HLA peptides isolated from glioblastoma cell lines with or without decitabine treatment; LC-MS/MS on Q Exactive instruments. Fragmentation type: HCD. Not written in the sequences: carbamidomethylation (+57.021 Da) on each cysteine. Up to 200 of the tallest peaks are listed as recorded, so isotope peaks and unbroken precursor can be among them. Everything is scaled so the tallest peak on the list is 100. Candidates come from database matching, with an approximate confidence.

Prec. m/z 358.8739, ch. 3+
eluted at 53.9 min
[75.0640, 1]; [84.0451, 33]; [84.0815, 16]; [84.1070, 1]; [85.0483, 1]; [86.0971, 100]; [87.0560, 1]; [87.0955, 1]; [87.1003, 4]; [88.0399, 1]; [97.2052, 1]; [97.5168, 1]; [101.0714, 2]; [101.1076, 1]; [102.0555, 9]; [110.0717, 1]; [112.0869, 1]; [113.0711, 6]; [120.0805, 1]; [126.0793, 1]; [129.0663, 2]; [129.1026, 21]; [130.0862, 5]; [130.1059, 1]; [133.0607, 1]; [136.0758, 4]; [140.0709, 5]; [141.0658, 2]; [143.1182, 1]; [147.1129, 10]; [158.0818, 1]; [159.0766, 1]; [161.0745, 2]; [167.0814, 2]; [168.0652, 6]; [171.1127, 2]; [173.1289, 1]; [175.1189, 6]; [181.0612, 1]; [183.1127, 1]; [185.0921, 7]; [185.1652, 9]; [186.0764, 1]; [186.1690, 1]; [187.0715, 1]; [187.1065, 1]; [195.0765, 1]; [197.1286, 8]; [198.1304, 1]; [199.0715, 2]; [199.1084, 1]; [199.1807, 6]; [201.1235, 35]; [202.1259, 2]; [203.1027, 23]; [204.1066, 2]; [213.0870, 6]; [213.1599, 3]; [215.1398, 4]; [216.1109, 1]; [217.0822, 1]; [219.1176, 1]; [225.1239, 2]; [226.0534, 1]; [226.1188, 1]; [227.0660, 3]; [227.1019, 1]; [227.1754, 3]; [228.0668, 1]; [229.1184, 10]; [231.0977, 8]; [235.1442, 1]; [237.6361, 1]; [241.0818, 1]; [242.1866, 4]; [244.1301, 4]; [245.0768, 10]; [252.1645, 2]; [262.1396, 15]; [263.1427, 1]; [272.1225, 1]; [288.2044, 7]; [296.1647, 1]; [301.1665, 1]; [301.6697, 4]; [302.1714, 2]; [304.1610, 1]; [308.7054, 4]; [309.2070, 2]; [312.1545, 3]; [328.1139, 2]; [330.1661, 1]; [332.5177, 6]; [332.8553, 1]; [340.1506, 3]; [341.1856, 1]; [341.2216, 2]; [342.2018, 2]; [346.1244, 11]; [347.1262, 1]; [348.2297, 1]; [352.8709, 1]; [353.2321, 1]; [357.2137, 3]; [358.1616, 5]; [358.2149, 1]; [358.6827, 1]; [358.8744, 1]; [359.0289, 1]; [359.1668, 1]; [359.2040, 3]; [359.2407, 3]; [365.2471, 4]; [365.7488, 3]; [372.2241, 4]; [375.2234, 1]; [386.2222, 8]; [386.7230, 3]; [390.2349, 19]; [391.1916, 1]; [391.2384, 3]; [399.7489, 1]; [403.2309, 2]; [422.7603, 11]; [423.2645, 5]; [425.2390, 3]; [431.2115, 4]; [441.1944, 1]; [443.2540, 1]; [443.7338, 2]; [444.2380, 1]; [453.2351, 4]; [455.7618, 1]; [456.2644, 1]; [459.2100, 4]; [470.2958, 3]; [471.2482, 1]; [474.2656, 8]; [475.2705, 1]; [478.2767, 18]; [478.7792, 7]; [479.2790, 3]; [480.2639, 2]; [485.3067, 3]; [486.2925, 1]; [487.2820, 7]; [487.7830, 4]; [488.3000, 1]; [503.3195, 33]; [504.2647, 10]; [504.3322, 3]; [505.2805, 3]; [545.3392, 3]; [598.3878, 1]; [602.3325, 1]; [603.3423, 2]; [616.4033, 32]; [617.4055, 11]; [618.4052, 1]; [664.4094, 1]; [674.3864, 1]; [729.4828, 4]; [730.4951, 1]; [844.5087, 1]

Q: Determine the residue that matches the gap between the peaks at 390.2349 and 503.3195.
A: A residue mass of 113.0841, that of leucine or isoleucine (L/I), matches the observed gap of 113.0846.

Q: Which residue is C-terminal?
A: Lysine, symbol K.

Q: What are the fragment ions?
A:
m/z 147.1129: y1
m/z 262.1396: y2
m/z 390.2349: y3
m/z 503.3195: y4
m/z 252.1645: y4++
m/z 616.4033: y5
m/z 308.7054: y5++
m/z 729.4828: y6
m/z 365.2471: y6++
m/z 844.5087: y7
m/z 422.7603: y7++
m/z 487.2820: y8++
m/z 231.0977: b2
m/z 346.1244: b3
m/z 459.2100: b4
m/z 129.1026: y1-H2O
m/z 130.0862: y1-NH3
m/z 244.1301: y2-H2O
m/z 372.2241: y3-H2O
m/z 187.1065: y3-NH3++
m/z 485.3067: y4-H2O
m/z 486.2925: y4-NH3
m/z 598.3878: y5-H2O
m/z 478.2767: y8-H2O++
m/z 213.0870: b2-H2O
m/z 328.1139: b3-H2O
m/z 441.1944: b4-H2O
m/z 203.1027: a2
m/z 431.2115: a4
m/z 352.8709: parent-H2O+++
m/z 358.8744: parent+++
m/z 199.1807: int(II-CO)
m/z 201.1235: int(DI-CO)
m/z 217.0822: int(ED-CO)
m/z 227.0660: int(ED-H2O)
m/z 227.1754: int(II)
m/z 229.1184: int(DI)
m/z 242.1866: int(IK)
m/z 245.0768: int(ED)
m/z 340.1506: int(EDI-H2O)
m/z 342.2018: int(DII)
m/z 357.2137: int(IKD)
m/z 358.1616: int(EDI)
m/z 470.2958: int(IIKD)
m/z 471.2482: int(EDII)
m/z 84.0451: E-H2O immonium
m/z 84.0815: K-NH3 immonium
m/z 86.0971: L/I immonium
m/z 88.0399: D immonium
m/z 101.1076: K immonium
m/z 102.0555: E immonium
m/z 85.0483: E-H2O immonium isotope
m/z 87.1003: L/I immonium isotope
m/z 130.1059: y1-H2O isotope
m/z 202.1259: int(DI-CO) isotope
m/z 204.1066: a2 isotope
m/z 228.0668: int(ED-H2O) isotope
m/z 263.1427: y2 isotope
m/z 309.2070: y5++ isotope
m/z 347.1262: b3 isotope
m/z 358.2149: int(IKD) isotope
m/z 365.7488: y6++ isotope
m/z 391.2384: y3 isotope
m/z 423.2645: y7++ isotope
m/z 478.7792: y8-H2O++ isotope
m/z 479.2790: y8-H2O++ 2nd isotope
m/z 487.7830: y8++ isotope
m/z 617.4055: y5 isotope
m/z 618.4052: y5 2nd isotope

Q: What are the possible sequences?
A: TEDIIIKDK - secure